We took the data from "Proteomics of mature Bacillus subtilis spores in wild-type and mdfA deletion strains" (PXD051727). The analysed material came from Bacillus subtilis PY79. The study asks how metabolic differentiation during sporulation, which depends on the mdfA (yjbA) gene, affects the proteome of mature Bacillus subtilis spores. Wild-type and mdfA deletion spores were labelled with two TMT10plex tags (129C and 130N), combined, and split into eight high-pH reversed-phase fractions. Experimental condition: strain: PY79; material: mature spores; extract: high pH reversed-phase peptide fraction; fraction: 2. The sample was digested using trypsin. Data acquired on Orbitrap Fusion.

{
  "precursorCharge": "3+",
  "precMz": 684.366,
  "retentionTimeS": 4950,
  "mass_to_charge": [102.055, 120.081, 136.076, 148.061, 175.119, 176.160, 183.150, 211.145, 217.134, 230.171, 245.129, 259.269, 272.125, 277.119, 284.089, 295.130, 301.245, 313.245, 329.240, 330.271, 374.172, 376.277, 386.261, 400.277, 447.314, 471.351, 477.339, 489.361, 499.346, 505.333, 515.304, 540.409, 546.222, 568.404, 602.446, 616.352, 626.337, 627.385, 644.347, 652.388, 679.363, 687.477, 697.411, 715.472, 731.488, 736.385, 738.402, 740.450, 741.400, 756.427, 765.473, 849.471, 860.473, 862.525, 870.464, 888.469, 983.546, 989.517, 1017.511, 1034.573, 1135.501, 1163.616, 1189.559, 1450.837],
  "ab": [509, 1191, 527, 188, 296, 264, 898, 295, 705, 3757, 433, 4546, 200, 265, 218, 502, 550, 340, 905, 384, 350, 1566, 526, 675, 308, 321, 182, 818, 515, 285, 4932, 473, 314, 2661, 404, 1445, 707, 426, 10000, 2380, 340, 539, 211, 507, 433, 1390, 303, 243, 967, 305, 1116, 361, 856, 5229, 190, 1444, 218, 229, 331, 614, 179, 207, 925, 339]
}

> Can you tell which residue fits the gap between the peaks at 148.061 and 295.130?
Observed difference: 147.069. Matching residue: phenylalanine (F). Residue mass: 147.068.

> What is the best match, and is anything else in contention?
{"[+229.1629]-VADEPFEGDPLK[+229.1629]FE": "99%"}

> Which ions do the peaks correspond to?
mz,ion
148.061,y(1)
295.130,y(2)
652.388,y(3)
765.473,y(4)
862.525,y(5)
1034.573,y(7)
1163.616,y(8)
329.240,b(1)
400.277,b(2)
515.304,b(3)
644.347,b(4)
741.400,b(5)
888.469,b(6)
1017.511,b(7)
1189.559,b(9)
277.119,y(2)-H2O
626.337,b(4)-H2O
870.464,b(6)-H2O
301.245,a(1)
616.352,a(4)
860.473,a(6)
989.517,a(7)
183.150,internal-PL-CO
211.145,internal-PL
217.134,internal-PF-CO
245.129,internal-PF
374.172,internal-EPF
471.351,internal-LK[+229.1629]
477.339,internal-K[+229.1629]F-CO
505.333,internal-K[+229.1629]F
546.222,internal-PFEGD
568.404,internal-PLK[+229.1629]
715.472,internal-PLK[+229.1629]F
102.055,E immonium
120.081,F immonium
230.171,whole tag

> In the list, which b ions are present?
b1, b2, b3, b4, b5, b6, b7 and b9.

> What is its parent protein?
Ferredoxin (fer, P50727), residues 69 to 82.

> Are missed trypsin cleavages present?
Yes, 1; the enzyme did not cut after K12.

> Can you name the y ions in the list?
y1, y2, y3, y4, y5, y7 and y8.